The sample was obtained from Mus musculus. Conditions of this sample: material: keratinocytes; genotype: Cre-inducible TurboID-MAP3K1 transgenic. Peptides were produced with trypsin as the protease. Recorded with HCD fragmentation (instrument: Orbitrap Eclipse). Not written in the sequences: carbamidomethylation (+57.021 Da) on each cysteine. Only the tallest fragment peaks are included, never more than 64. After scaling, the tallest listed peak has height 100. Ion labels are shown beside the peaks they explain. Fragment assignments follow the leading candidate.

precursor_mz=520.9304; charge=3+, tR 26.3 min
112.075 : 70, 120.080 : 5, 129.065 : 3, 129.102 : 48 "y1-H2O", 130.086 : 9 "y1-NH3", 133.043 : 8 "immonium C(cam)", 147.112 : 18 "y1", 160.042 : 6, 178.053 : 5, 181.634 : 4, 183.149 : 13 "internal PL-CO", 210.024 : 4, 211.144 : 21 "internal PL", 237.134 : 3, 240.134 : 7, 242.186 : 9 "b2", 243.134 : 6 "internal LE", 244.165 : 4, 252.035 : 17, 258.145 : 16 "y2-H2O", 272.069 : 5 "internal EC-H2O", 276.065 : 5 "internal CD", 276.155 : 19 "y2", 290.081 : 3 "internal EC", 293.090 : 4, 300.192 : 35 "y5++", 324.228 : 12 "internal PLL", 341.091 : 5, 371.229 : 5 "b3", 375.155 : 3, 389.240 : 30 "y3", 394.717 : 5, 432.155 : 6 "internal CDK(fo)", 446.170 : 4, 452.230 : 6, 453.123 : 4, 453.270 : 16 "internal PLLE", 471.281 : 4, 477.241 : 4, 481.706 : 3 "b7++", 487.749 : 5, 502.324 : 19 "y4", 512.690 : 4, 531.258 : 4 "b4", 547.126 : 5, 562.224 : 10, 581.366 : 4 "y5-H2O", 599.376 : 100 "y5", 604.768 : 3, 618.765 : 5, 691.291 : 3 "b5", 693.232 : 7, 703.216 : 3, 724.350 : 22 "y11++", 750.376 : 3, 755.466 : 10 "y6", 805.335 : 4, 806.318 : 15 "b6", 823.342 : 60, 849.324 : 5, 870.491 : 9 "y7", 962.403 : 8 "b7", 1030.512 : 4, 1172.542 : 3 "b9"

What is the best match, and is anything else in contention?
LKECCDK(fo)PLLEK (probable)

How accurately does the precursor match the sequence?
Expected m/z 520.9302; deviation +0.4 ppm.